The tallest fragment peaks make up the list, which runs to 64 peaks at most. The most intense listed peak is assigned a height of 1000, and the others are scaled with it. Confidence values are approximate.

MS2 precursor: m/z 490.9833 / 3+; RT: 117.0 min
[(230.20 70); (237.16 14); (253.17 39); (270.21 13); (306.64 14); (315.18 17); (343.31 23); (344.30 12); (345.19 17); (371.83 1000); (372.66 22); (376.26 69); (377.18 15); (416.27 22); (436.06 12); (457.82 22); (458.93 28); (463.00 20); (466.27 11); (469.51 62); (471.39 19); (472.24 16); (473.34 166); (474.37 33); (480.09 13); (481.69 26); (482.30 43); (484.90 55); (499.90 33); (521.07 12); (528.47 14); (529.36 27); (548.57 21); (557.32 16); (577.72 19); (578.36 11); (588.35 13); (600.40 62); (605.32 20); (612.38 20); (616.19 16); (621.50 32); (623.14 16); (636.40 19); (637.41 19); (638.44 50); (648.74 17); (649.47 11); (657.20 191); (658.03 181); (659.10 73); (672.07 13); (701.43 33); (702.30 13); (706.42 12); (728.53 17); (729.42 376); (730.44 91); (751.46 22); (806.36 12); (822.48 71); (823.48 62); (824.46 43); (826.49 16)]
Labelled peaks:
* 376.26 = y1 +K[TMT6plex]
* 473.34 = y2 +P
* 371.83 = y4(2+) +IR
* 416.27 = b2 +[TMT6plex]-SV
* 529.36 = b3 +L
* 600.40 = b4 +A
* 729.42 = b5 +E
* 499.90 = b7(2+) +IR
* 548.57 = b8(2+) +P
* 612.38 = y3-17
* 377.18 = y1 M+1
* 474.37 = y2 M+1
* 730.44 = b5 M+1
Call: [TMT6plex]-SVLAEIRPK[TMT6plex]
Confidence: 99%
Could also be: none found
PTMs: a TMT 6/10/11-plex tag on the N-terminus and a TMT 6/10/11-plex tag on K9
Molecular formula: C61[13C]8H121N15[15N]2O17
Theoretical neutral mass: 1469.9335 Da
Mass error: -3.7 ppm
Bonds covered: 6 of 8
Source protein: Glycogen debranching enzyme (Agl, A6HVA9)
Protein's organism: Rattus norvegicus
Measured neutral mass: 1469.928 Da

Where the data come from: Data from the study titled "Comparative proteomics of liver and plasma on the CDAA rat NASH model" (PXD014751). The sample derives from Rattus norvegicus. Sample conditions: strain: Han Wistar (RjHan:WI); time: 12 weeks on diet; diet: CDAA and CSAA animals mixed in one TMT plex. Digested with trypsin. Mass spectrometer: Orbitrap Fusion Lumos. Fragmentation method: CID. Low-resolution MS/MS; allow 0.5 m/z on fragment masses.